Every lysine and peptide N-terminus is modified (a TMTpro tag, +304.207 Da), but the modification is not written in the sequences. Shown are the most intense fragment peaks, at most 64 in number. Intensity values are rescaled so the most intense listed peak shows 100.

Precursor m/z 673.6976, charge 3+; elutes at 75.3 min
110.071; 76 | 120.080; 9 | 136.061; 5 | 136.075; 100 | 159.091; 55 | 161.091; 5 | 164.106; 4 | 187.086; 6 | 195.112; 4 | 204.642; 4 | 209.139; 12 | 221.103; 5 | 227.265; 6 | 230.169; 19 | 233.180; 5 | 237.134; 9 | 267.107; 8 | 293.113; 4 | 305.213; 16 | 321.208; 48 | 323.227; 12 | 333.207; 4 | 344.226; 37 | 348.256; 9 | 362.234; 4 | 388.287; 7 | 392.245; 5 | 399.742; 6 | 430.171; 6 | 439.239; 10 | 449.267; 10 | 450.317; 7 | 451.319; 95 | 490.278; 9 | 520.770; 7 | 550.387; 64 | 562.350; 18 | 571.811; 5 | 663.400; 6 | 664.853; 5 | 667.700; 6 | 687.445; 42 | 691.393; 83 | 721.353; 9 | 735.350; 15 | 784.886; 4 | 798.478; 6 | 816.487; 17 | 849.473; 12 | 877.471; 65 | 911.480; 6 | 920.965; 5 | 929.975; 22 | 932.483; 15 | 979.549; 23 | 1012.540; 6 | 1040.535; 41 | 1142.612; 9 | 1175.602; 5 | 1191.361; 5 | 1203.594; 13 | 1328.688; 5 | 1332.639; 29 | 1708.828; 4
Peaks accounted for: 110.071 -> immonium H; 136.075 -> immonium Y; 159.091 -> immonium W; 209.139 -> internal HV-28; 237.134 -> internal HV; 267.107 -> internal EH; 293.113 -> internal YE; 305.213 -> cleaved tag; 344.226 -> y3^2; 362.234 -> b1; 399.742 -> y4-18^2; 430.171 -> internal YEH; 449.267 -> b2; 451.319 -> y1; 490.278 -> y5^2; 550.387 -> y2; 562.350 -> b3; 571.811 -> y6^2; 663.400 -> a4; 664.853 -> y7^2; 687.445 -> y3; 691.393 -> b4; 735.350 -> b9^2; 784.886 -> b10^2; 798.478 -> y4-18; 816.487 -> y4; 849.473 -> a5; 877.471 -> b5; 979.549 -> y5; 1012.540 -> a6; 1040.535 -> b6; 1142.612 -> y6; 1175.602 -> a7; 1203.594 -> b7; 1328.688 -> y7; 1332.639 -> b8
Potential peptides:
- GSLEWYYEHVK (99%)
Mods: only the fixed ones | Elemental formula: C83[13C]14H141N17[15N]4O25 | Theoretical neutral mass: 2018.0759 Da | Precursor error: -2.4 ppm | Share of listed intensity explained: 79% | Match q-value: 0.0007 | From protein: Melanophilin (MLPH, Q9BV36) | Residues: 116-126 | Residues the ladder does not order: none

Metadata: The sample material stems from Homo sapiens. The sample: strain: SK-MEL-28; material: melanoma cells. Cleavage enzyme: trypsin. Which instrument and fragmentation? Orbitrap Exploris 480 and HCD.